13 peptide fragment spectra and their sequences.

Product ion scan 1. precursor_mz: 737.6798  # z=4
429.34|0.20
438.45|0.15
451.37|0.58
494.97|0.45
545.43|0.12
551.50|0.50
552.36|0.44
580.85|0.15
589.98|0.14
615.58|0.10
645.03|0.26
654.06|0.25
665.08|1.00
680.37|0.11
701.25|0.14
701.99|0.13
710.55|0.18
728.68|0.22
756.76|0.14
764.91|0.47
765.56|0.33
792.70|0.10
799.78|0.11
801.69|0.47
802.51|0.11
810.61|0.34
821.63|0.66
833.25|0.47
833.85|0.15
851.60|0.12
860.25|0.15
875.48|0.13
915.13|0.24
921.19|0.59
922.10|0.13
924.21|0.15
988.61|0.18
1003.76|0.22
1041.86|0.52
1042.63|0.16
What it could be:
* [TMTpro]-DIQTLILQVEALQAQLGEQTK[TMTpro] (99%)
Peak labels:
451.37 y1
680.37 y3
589.98 y8^2
654.06 y9^2
710.55 y10^2
810.61 y12^2
860.25 y13^2
924.21 y14^2
875.48 b5
988.61 b6
764.91 b11^2
821.63 b12^2
921.19 b14^2
1041.86 b16^2
915.13 y14-18^2

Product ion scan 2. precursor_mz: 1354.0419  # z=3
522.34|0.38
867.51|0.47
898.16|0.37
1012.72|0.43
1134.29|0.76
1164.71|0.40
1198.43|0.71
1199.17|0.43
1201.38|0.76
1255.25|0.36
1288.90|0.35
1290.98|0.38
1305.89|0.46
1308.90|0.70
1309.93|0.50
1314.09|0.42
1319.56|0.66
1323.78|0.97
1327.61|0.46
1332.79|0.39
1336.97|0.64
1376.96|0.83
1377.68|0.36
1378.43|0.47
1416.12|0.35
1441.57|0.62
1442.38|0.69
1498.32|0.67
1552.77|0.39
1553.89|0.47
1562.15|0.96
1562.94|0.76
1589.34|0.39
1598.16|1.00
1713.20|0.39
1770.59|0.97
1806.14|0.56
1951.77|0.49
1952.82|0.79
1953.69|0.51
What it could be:
* [TMTpro]-ALEQQVEEMK[TMTpro]TQLEELEDELQATEDAK[TMTpro] (90%)
Peak labels:
522.34 y2
867.51 y5
1308.90 y9
1552.77 y11
1012.72 b12^2
1198.43 b15^2
1319.56 b17^2
1376.96 b18^2
1441.57 b19^2
1562.15 b21^2
898.16 y13^2 or b10^2
1309.93 y9 iso1

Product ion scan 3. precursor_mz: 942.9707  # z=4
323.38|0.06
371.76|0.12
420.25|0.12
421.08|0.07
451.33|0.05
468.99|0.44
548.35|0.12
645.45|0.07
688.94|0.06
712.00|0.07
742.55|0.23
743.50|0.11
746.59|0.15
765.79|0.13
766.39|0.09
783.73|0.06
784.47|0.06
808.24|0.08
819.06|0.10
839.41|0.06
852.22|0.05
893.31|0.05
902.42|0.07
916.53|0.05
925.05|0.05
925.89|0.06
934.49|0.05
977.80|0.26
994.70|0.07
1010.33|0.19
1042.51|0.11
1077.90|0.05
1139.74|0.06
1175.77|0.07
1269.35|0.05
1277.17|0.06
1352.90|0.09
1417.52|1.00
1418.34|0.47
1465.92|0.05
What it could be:
* [TMTpro]-RADDFPVRDDPSDVTDEDEGPAEPPPPPK[TMTpro] (90%)
Peak labels:
451.33 y1
548.35 y2
645.45 y3
323.38 y3^2
742.55 y4
371.76 y4^2
839.41 y5
420.25 y5^2
468.99 y6^2
1139.74 y19^2
688.94 b9^2
746.59 b10^2
1175.77 b18^2
1352.90 b22^2
1417.52 b23^2
1465.92 b24^2
977.80 b24^3
1042.51 b26^3
743.50 y4 iso1

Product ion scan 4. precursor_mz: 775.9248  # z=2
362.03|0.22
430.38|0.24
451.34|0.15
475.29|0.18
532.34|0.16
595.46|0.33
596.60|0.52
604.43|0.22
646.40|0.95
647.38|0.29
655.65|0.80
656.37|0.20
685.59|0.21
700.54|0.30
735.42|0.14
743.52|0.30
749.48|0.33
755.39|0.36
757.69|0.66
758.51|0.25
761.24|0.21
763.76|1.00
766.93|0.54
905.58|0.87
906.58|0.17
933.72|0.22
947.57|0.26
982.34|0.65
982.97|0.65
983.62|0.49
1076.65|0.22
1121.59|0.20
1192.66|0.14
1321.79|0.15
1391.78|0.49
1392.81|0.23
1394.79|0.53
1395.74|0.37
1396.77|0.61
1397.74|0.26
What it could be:
* [TMTpro]-GLESVDSEALAR (99%)
Peak labels:
430.38 y4
646.40 y6
761.24 y7
947.57 y9
1076.65 y10
595.46 y11^2
362.03 b1
475.29 b2
604.43 b3
905.58 b6
1121.59 b8
1192.66 b9
766.93 p-18^2
647.38 y6 iso1
906.58 b6 iso1

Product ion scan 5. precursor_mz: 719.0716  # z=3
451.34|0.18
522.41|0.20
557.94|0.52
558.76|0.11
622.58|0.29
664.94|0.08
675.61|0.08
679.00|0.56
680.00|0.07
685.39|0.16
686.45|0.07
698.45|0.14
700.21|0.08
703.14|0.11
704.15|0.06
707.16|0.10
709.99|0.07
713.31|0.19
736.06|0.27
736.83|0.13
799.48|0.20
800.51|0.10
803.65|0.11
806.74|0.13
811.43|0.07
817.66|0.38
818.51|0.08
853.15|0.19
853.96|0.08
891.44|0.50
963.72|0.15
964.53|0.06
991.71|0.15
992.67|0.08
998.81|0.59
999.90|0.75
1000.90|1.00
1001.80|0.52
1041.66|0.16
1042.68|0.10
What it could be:
* [TMTpro]-K[TMTpro]MMDEINYAK[TMTpro] (99%)
Peak labels:
451.34 y1
522.41 y2
685.39 y3
799.48 y4
1041.66 y6
709.99 y9^2
557.94 b4^2
622.58 b5^2
679.00 b6^2
736.06 b7^2
817.66 b8^2
853.15 b9^2
713.31 p-18^3
686.45 y3 iso1
800.51 y4 iso1
1042.68 y6 iso1

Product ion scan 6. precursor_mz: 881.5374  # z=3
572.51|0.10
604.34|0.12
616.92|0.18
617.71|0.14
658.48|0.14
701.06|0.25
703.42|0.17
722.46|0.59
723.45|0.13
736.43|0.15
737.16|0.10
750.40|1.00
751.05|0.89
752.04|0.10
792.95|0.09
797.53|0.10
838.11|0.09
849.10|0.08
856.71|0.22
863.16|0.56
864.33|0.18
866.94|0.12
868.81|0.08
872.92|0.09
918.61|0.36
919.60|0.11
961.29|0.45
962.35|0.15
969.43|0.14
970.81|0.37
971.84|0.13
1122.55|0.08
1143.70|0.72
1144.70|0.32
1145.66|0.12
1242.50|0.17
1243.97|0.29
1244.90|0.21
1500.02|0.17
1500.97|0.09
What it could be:
* [TMTpro]-GLEVPK[TMTpro]PAVPQPVPSSK[TMTpro] (90%)
Peak labels:
722.46 y4
918.61 y6
1143.70 y8
572.51 y8^2
970.81 y13^2
604.34 b3
703.42 b4
616.92 b6^2
701.06 b8^2
1500.02 b9
750.40 b9^2
863.16 b11^2
961.29 b13^2
723.45 y4 iso1
919.60 y6 iso1
1144.70 y8 iso1
1500.97 b9 iso1

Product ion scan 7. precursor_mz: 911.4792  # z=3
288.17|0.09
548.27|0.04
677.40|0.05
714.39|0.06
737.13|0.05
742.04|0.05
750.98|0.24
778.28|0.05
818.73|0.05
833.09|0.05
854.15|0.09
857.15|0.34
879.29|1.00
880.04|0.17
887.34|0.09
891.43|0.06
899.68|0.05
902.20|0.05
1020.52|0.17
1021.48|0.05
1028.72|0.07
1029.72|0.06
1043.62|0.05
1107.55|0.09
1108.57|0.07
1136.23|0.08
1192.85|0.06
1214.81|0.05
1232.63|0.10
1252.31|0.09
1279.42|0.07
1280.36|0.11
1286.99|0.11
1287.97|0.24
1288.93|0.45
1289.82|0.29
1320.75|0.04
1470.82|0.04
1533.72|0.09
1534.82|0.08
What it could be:
* [TMTpro]-NEETIEPDK[TMTpro]TYENVLSSR (99%)
Peak labels:
750.98 y10^2
857.15 y12^2
1028.72 y15^2
548.27 b2
677.40 b3
778.28 b4
891.43 b5
1020.52 b6
1232.63 b8
833.09 b9^2
1136.23 b14^2
1192.85 b15^2
742.04 y10-18^2
1021.48 b6 iso1

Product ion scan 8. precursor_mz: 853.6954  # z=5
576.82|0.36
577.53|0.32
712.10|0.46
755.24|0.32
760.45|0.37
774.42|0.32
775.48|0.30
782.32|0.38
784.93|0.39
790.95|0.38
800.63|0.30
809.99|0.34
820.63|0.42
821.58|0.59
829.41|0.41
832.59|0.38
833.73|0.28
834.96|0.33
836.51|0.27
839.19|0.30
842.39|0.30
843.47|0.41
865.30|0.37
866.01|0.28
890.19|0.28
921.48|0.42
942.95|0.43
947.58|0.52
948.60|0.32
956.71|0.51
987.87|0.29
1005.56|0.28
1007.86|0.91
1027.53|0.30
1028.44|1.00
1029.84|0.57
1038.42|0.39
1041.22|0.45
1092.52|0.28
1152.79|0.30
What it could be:
* [TMTpro]-TK[TMTpro]PQDMISAGGESVAGITAISGK[TMTpro]PGDK[TMTpro]K[TMTpro] (90%)
Peak labels:
1152.79 y5
1029.84 y23^3
712.10 b7^2
790.95 b9^2
1005.56 b14^2
1041.22 b15^2
839.19 b11-18^2

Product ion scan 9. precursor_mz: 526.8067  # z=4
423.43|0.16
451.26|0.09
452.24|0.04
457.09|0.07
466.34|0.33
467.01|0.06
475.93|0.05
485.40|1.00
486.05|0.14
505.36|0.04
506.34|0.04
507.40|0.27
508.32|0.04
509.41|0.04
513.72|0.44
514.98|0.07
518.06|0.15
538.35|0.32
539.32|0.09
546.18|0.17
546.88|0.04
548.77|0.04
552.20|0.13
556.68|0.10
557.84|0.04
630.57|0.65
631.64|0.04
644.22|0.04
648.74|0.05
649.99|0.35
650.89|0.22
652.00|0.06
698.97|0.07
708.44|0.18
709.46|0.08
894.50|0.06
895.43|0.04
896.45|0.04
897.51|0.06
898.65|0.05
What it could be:
* [TMTpro]-RPPSVGDVFHGISK[TMTpro] (99%)
Peak labels:
451.26 y1
538.35 y2
708.44 y4
423.43 y5^2
507.40 b7^2
556.68 b8^2
630.57 b9^2
698.97 b10^2
466.34 b10^3
485.40 b11^3
552.20 b13^3
546.18 y7^2 or b13-18^3
452.24 y1 iso1
539.32 y2 iso1
709.46 y4 iso1

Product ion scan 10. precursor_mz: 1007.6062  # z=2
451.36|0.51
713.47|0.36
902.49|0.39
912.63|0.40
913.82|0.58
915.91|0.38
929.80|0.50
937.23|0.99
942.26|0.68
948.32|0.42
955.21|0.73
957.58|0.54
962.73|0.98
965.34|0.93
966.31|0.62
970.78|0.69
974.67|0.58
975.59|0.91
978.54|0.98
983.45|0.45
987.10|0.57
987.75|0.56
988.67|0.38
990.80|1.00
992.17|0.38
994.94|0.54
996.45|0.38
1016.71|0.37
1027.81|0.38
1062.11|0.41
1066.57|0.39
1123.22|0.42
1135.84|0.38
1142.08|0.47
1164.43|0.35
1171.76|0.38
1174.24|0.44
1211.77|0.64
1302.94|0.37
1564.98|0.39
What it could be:
* [TMTpro]-SAIVQALWQYVK[TMTpro] (90%)
Peak labels:
451.36 y1
713.47 y3
1027.81 y5
1211.77 y7
987.75 b7
988.67 b7 iso1

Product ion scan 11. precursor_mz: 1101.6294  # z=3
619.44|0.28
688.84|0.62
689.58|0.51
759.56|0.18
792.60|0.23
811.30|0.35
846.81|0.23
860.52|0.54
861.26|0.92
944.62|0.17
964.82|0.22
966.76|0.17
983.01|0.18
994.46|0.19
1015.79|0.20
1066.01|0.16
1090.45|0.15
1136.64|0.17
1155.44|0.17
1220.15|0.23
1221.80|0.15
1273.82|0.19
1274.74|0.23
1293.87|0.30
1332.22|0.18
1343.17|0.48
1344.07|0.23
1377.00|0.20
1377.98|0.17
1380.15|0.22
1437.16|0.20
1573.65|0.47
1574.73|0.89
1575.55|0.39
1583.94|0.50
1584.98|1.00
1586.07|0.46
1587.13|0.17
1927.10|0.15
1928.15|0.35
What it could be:
* [TMTpro]-QLNVNAK[TMTpro]PFVPNVHAAEFVPSFLR (90%)
Peak labels:
619.44 y5
994.46 y8
1136.64 y10
1273.82 y11
1583.94 y14
792.60 y14^2
1927.10 y17
759.56 b4
944.62 b6
1377.00 b7
688.84 b7^2
860.52 b10^2
1015.79 b13^2
1155.44 b16^2
1220.15 b17^2
1343.17 b19^2
1377.98 b7 iso1

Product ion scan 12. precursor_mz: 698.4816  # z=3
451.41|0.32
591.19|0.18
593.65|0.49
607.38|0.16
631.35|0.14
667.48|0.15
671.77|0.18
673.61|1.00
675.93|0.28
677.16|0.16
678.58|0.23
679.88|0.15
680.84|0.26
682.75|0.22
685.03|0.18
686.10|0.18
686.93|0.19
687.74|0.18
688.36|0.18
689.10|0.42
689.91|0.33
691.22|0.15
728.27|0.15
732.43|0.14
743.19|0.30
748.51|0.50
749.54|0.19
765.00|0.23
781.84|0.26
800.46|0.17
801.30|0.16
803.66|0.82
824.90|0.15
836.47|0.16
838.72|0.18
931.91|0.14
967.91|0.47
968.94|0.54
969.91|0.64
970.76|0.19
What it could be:
* [TMTpro]-ILVIGLK[TMTpro]PSLK[TMTpro] (99%)
Peak labels:
451.41 y1
748.51 y4
591.19 y5^2
675.93 y7^2
732.43 y8^2
838.72 y10^2
800.46 b5
673.61 b7^2
749.54 y4 iso1

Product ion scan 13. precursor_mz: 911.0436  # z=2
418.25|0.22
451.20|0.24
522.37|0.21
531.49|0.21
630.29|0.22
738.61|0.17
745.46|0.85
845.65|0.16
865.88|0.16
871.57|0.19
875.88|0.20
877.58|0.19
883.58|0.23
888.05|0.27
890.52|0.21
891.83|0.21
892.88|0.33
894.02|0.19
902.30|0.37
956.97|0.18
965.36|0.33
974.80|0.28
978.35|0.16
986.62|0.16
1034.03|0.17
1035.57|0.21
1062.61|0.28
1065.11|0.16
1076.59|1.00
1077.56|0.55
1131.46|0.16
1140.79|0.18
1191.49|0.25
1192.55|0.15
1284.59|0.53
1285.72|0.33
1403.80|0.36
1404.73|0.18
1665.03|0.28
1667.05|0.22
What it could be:
* [TMTpro]-LLVDGFLLGIDVSR (90%)
Peak labels:
1076.59 y10
1191.49 y11
1403.80 y13
418.25 b1
531.49 b2
630.29 b3
745.46 b4
1062.61 b7
902.30 p-18^2
1077.56 y10 iso1
1192.55 y11 iso1
1404.73 y13 iso1

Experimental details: Species of origin: Homo sapiens. Biotin labeling (500 µM, 1 h), streptavidin pulldown, on-bead trypsin digestion, TMT10plex labeling, high-pH reversed-phase fractionation into 8 fractions; nano-LC C18 on Orbitrap Fusion with multinotch SPS-MS3; Proteome Discoverer 2.4. Sample details: strain: HEK293A; material: cells; extract: streptavidin pulldown of biotinylated proteins; multiplexed conditions: Galphaq(Q209L)-TurboID, Galphaq(wild type)-TurboID, TurboID-CaaX control. Proteolysis was carried out with trypsin. The mass spectrometer used was Orbitrap Fusion, with CID as the fragmentation method. Low-resolution MS/MS; allow 0.5 m/z on fragment masses.